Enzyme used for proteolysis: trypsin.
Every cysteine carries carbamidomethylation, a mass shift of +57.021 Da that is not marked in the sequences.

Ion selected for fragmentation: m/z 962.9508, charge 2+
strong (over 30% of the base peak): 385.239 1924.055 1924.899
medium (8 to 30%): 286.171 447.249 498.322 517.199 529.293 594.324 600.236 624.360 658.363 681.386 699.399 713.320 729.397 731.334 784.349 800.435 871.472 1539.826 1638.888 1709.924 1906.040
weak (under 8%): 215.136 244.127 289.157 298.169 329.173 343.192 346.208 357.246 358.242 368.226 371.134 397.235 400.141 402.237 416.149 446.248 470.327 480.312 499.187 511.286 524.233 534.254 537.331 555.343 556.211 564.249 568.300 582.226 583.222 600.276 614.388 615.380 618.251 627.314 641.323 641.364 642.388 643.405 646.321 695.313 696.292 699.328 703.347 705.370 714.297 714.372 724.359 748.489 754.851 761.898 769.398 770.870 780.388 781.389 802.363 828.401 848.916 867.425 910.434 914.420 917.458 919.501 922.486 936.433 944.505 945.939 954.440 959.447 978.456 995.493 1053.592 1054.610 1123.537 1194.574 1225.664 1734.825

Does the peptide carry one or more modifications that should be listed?
No modification to report.

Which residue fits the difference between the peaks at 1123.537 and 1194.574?
The gap equals 71.037 and corresponds to alanine (A), which has a residue mass of 71.037.

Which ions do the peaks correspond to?
y_3 346.208, y_5 594.324, y_7 780.388, y_8 867.425, y_10 1123.537, y_11 1194.574, b_4 517.199, b_5 618.251, b_6 731.334, y_9-NH3 978.456, b_5-H2O 600.236, b_6-H2O 713.320, precursor-NH3(2+) 954.440, precursor 1924.899

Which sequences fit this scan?
1. DNWTTLAQQSGEFTQAK, 0.99

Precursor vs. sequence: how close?
With a calculated m/z of 962.9554, the error comes to -4.8 ppm.

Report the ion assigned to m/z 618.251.
Peak at m/z 618.251, assigned b_5: the first 5 residues (DNWTT), charge 1+.

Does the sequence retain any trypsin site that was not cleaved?
No, none.